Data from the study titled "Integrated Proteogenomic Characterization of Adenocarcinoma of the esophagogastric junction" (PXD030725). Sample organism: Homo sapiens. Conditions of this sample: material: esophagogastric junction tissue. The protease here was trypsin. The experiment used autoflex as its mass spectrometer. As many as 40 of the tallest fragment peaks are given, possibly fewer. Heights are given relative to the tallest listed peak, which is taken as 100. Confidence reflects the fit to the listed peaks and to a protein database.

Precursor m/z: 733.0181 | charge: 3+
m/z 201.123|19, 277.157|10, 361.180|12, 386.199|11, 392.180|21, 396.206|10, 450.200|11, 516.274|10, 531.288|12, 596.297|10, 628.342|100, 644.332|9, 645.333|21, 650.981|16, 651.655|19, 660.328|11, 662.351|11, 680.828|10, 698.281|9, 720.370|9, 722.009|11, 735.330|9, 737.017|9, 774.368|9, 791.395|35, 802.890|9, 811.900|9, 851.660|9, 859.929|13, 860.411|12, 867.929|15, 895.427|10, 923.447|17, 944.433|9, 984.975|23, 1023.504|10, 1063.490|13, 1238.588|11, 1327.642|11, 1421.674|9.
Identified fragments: 361.180: y3 +ADR | 531.288: y5 +GI | 628.342: y6 +P | 791.395: y7 +Y | 396.206: y7++ | 1023.504: y9 +TM | 1238.588: y12 +GGT | 867.929: y17++ | 984.975: y19++ +YA | 392.180: b3 +DLY | 774.368: y7-NH3 | 1421.674: y14-NH3 | 201.123: a2
Leading candidate: DLYANT(-h2o)VLSGGTTMYPGIADR [0.25] / DLYANTVLS(-h2o)GGTTMYPGIADR [0.10] / another sequence or form [0.65]
Localization is not certain.